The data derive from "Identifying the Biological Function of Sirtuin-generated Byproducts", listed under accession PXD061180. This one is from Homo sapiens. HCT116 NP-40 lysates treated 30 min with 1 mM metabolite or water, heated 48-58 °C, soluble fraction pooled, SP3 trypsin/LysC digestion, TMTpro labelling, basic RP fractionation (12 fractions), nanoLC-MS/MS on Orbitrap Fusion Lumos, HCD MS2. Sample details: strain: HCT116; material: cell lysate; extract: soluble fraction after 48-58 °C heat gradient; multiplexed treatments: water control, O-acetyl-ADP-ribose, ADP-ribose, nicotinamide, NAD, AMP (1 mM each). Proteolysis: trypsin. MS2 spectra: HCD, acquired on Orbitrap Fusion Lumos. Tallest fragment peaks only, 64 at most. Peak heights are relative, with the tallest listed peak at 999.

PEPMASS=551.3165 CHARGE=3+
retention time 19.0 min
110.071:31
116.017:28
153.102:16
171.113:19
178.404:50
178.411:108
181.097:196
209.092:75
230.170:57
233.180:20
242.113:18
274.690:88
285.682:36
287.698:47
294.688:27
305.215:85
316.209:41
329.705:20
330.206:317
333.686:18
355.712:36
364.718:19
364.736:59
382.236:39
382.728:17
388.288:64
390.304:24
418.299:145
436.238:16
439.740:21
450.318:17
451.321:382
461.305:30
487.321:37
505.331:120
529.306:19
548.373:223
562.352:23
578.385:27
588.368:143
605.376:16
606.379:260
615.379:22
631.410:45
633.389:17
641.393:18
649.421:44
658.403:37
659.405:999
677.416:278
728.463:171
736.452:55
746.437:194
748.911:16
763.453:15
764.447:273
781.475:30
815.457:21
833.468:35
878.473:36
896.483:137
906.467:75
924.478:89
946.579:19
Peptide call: (+304.21)-LSTASC(+57.02)PT(-18.01)PK(+304.21)
Confidence: strong, 85%
Modified residues: a TMTpro tag on the N-terminus, carbamidomethylation on C6, dehydration on T8 and a TMTpro tag on K10 | Chemical formula: C60[13C]14H124N14[15N]4O21S | Calculated mass: 1650.9260 Da | Cleavages seen: 9 of 9 | Protein match: Gephyrin (GPHN, Q9NQX3) | Measured neutral mass: 1650.928 Da | Order not shown by the fragments: none
Annotated peaks:
b4-H2O: 659.405
y1: 451.321
b4: 677.416
b5: 764.447
b3: 606.379
y2: 548.373
PT(-18.01) internal: 181.097
b5-H2O: 746.437
y4: 728.463
b1: 418.299
b3-H2O: 588.368
a6: 896.483
b2: 505.331
b6: 924.478
y2++: 274.690
tag ion: 305.215
b6-H2O: 906.467
y4++: 364.736
a5: 736.452
y3: 631.410
a4: 649.421
y3++: 316.209
b2-H2O: 487.321
a3: 578.385
a1: 390.304
PT(-18.01)-CO internal: 153.102
y5-NH3++: 436.238